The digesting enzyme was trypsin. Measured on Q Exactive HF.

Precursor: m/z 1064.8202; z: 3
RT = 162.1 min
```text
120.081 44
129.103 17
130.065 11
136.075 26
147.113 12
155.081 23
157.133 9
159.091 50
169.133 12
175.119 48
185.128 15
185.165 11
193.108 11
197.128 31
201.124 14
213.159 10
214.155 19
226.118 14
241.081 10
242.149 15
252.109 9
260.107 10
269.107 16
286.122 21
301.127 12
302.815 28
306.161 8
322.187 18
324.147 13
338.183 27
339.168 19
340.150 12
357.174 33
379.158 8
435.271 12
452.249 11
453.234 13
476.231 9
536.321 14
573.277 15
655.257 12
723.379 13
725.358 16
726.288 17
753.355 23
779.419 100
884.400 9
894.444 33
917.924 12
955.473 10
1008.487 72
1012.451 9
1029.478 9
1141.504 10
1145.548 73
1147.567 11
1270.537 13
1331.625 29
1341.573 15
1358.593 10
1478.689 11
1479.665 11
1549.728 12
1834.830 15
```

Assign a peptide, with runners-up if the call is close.
QLDLYHMQEEAPGMAFWHNDGWTIFR
Confidence: 99%

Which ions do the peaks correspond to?
779.419 y6; 1145.548 y9; 1008.487 y8; 159.091 immonium W; 175.119 y1; 120.081 immonium F; 894.444 y7; 357.174 b3; 1331.625 y10; 136.075 immonium Y; 155.081 internal-PG; 753.355 b6-NH3; 286.122 internal-PGM; 339.168 b3-H2O; 214.155 a2; 322.187 y2; 269.107 internal-HM; 242.149 b2; 1834.830 y15; 1341.573 b11-NH3; 573.277 y9++; 226.118 internal-APG; 536.321 y4; 453.234 b4-NH3; 1270.537 b10-NH3; 324.147 internal-WH; 435.271 y3; 1549.728 y12; 917.924 y15++; 340.150 b3-NH3; 301.127 internal-YH; 452.249 b4-H2O; 1478.689 y11; 1141.504 b9-NH3; 260.107 internal-MQ; 1358.593 b11; 1012.451 b8-NH3; 252.109 internal-HN; 884.400 b7-NH3; 1029.478 b8

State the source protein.
Threonine--tRNA ligase (thrS, B4ETK6, Proteus mirabilis), residues 250 to 275.

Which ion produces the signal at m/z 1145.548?
You are looking at y9 at m/z 1145.548, which corresponds to the last 9 residues (HNDGWTIFR), charge 1+.